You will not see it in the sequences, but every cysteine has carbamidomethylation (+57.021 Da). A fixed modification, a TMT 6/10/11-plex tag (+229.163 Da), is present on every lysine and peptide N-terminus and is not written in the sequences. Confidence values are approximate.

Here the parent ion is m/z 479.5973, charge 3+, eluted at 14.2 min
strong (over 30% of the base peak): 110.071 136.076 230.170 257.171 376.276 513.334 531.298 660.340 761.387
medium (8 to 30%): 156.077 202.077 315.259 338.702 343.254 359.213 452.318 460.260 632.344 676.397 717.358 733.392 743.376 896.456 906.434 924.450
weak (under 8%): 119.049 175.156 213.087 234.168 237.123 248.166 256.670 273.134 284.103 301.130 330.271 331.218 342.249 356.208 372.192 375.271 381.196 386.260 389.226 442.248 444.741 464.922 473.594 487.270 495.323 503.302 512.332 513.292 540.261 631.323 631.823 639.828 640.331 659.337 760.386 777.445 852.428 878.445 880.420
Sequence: ETAETYHK (0.99)
Formula: C58[13C]8H103N13[15N]2O20 | Theoretical neutral mass: 1435.7713 Da | Mass error: -0.8 ppm | Backbone bonds with an ion: 7 of 7 | Protein: Glucosamine-6-phosphate deaminase (nagB, A0A411DJ41) | Residues: 618-625
Annotated peaks: y1 at 376.276 | y2 at 513.334 | y2^2+ at 257.171 | y3 at 676.397 | y3^2+ at 338.702 | y4 at 777.445 | y4^2+ at 389.226 | b1 at 359.213 | b2 at 460.260 | b3 at 531.298 | b4 at 660.340 | b5 at 761.387 | b6 at 924.450 | y2-H2O at 495.323 | y5-H2O^2+ at 444.741 | b2-H2O at 442.248 | b3-H2O at 513.292 | b5-H2O at 743.376 | b6-H2O at 906.434 | a1 at 331.218 | a3 at 503.302 | a4 at 632.344 | a5 at 733.392 | a6 at 896.456 | p-H2O^3+ at 473.594 | internal-YH-CO at 273.134 | internal-YH at 301.130 | immonium H at 110.071 | immonium Y at 136.076 | tag ion at 230.170

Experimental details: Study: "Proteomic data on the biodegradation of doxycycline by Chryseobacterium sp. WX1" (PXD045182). The origin of the sample is Chryseobacterium sp. P567. Experimental condition: strain: WX1; material: cells; time: 24 h; medium: doxycycline degradation medium. The proteins underwent trypsin digestion. Mass spectrometer Orbitrap Exploris 480, fragmentation HCD.